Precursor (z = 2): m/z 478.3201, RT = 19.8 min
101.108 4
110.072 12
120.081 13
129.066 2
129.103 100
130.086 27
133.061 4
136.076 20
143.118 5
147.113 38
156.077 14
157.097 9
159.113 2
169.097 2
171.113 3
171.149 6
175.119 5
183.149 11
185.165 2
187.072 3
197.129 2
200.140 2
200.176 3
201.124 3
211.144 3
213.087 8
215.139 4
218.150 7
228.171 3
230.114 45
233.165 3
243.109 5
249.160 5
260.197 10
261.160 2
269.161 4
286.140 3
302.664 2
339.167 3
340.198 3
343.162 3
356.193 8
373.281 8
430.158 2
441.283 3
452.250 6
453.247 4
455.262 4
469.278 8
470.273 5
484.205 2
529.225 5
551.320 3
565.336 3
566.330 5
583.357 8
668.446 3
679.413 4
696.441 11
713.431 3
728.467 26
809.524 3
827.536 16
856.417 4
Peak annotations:
- y1 +K, 147.113
- y2 +I, 260.197
- y3 +L, 373.281
- y7, 728.467
- y8 +V, 827.536
- b2 +KV, 228.171
- b5 +GNA, 470.273
- b6 +I, 583.357
- b7 +L, 696.441
- b8 +I, 809.524
- y1-H2O, 129.103
- y1-NH3, 130.086
- b2-NH3, 211.144
- b5-NH3, 453.247
- b6-NH3, 566.330
- b7-NH3, 679.413
- a1, 101.108
- a2, 200.176
- a7, 668.446
- int GNA, 243.109
- int GNAI, 356.193
Peptide: KVGNAILIK
Assignment confidence: 0.99
Alternatives: none close
Modifications: none
Chemical formula: C44H82N12O11
Monoisotopic mass: 954.6226 Da
Precursor error: +3.2 ppm
Bonds covered: 6 of 8
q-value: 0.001
Observed mass: 954.626 Da
Order not fixed by the main ion series: G3-A5

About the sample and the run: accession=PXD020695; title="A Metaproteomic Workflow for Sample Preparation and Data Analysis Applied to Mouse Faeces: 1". Methodological study of metaproteomics on mouse faeces, assessing sample preparation (with or without low speed centrifugation to remove debris) and data analysis strategies such as metagenome-derived versus single-organism databases and one- versus two-step searches. Metaproteome results are compared with metagenome taxonomy and function. Conditions of this sample: organism: mouse gut metagenome; material: faeces. Proteolysis was carried out with trypsin. Instrument used: Q Exactive HF. Fragmentation used: HCD.